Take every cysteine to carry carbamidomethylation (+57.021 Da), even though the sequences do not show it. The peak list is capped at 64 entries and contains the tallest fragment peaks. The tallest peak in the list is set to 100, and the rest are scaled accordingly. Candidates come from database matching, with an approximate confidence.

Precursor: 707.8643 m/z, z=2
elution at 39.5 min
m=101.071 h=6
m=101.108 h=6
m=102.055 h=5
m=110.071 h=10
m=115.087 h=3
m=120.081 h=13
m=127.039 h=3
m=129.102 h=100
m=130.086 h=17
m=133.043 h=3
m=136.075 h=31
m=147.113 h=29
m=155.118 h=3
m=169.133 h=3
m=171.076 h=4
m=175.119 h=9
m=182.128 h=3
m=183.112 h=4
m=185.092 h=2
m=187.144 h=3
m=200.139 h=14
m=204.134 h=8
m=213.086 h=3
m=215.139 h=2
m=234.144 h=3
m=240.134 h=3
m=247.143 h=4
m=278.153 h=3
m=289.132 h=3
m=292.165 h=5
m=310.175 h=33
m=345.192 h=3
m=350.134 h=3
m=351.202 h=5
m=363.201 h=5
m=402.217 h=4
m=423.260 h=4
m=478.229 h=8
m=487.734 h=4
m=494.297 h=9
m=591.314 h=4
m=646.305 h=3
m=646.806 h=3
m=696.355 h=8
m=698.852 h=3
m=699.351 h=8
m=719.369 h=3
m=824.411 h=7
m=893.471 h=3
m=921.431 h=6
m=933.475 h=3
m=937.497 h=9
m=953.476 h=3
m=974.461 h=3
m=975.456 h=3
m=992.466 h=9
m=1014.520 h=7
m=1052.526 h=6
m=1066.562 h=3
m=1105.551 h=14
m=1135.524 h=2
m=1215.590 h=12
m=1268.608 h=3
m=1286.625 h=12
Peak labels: {"y1 +K": 147.113, "y2 +Y": 310.175, "y3 +L": 423.260, "y4 +A": 494.297, "y6 +SD": 696.355, "y7 +Q": 824.411, "y8 +L": 937.497, "y9 +D": 1052.526, "y10 +Y": 1215.590, "y11 +A": 1286.625, "b2 +KA": 200.139, "b3 +Y": 363.201, "b4 +D": 478.229, "b5 +L": 591.314, "b6 +Q": 719.369, "b8 +SD": 921.431, "b9 +A": 992.466, "b10 +L": 1105.551, "b11 +Y": 1268.608, "y1-H2O": 129.102, "y1-NH3": 130.086, "y2-H2O": 292.165, "b2-H2O": 182.128, "b2-NH3": 183.112, "b3-H2O": 345.192, "b9-H2O": 974.461, "b9-H2O²⁺": 487.734, "a1": 101.108, "parent-H2O²⁺": 698.852, "parent-NH3²⁺": 699.351, "int AYD": 350.134, "Q immonium": 101.071, "Y immonium": 136.075, "b9-H2O 13C": 975.456}
Call: KAYDLQSDALYK [50%]; or KAYDLQSDAIYK [50%]
The sequence fits with Ile and with Leu.
Neutral mass: 1413.714 Da

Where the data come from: This one is from Homo sapiens. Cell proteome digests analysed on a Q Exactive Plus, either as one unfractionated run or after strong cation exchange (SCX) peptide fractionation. Recorded for this sample: method: strong cation exchange fractionation; extract: strong cation exchange peptide fraction; fraction: SCX fraction 5. Proteolysis was carried out with trypsin. Fragmentation | HCD.